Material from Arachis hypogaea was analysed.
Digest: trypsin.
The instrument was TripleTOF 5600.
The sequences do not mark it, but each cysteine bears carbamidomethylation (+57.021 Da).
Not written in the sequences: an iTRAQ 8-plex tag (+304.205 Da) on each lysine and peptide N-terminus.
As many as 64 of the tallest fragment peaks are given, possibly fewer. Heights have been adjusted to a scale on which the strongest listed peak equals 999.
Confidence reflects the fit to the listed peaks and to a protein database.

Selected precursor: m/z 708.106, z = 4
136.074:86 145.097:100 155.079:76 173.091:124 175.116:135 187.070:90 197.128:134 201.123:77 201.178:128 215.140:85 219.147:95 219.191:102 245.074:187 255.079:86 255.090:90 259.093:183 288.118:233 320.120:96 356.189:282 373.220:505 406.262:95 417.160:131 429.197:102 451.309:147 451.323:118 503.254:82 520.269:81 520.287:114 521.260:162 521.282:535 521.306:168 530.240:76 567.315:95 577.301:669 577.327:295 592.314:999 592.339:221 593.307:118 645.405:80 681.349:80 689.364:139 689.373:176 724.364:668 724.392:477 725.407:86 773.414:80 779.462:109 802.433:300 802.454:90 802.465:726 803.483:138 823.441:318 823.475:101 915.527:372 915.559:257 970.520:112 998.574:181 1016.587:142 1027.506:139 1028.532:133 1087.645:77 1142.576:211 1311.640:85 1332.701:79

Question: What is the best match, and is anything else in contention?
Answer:
* TDAPIITADELATADGFVFGFPTR	very high, 99%

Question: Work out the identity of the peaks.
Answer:
y1	175.116
y3	373.220
y4	520.287
y5	577.301
y6	724.364
y7	823.441
y8	970.520
y10	1142.576
b1	406.262
b2	521.282
b3	592.314
b4	689.373
b5	802.465
b6	915.559
b7	1016.587
b8	1087.645
y3-NH3	356.189
y4-NH3	503.254
b7-H2O	998.574
TA-CO internal	145.097
TA internal	173.091
DA internal	187.070
IT-H2O internal	197.128
IT internal	215.140
DE internal	245.074
TAD internal	288.118
TADE internal	417.160
ADEL internal	429.197

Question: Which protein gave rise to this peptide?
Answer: NAD(P)H dehydrogenase (quinone) (Ahy_B08g093021, A0A444Y536), residues 59 to 82 (other genes whose proteins hold it: 2).

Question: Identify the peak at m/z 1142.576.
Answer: Peak m/z 1142.576 -> y10: the last 10 residues (DGFVFGFPTR), charge 1+.